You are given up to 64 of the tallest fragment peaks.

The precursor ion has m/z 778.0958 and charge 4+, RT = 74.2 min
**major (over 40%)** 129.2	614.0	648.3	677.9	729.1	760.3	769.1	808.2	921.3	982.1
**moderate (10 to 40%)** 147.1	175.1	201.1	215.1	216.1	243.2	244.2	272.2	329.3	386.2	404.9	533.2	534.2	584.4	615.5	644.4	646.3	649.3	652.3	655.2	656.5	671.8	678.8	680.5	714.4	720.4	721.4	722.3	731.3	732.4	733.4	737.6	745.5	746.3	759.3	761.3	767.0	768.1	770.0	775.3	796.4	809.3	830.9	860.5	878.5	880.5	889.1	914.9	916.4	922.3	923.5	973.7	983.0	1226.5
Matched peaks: 175.1 is y1+ +R, 272.2 is y2+ +P, 533.2 is y4+ +TC[Carbamidomethyl], 648.3 is y5+ +D, 808.2 is y6+ +C[Carbamidomethyl], 921.3 is y7+ +L, 760.3 is y13++, 129.2 is b2++ +KK, 652.3 is b10++, 796.4 is b12++ +C[Carbamidomethyl]Q, 860.5 is b13++ +Q, 889.1 is b14++ +G, 982.1 is b16++ +GE, 655.2 is b16+++, 809.3 is y6+ M+1, 922.3 is y7+ M+1
Candidates:
#1 KKDHQDYC[Carbamidomethyl]EVC[Carbamidomethyl]QQGGEIILC[Carbamidomethyl]DTC[Carbamidomethyl]PR, firm, 99%
Calculated monoisotopic mass: 3108.3522 Da
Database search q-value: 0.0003
Neutral mass: 3108.354 Da

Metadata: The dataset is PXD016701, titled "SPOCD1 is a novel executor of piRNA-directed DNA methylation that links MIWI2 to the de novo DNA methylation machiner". The sample material stems from Mus musculus. Conditions of this sample: material: foetal testis; time: embryonic day 16.5; genotype: Spocd1 HA-tagged (Spocd1HA/+); treatment: benzonase; extract: anti-HA immunoprecipitation. Proteolysis: trypsin. Fragmentation was carried out by HCD, with Orbitrap Fusion Lumos as the instrument. Low-resolution MS/MS; allow 0.5 m/z on fragment masses.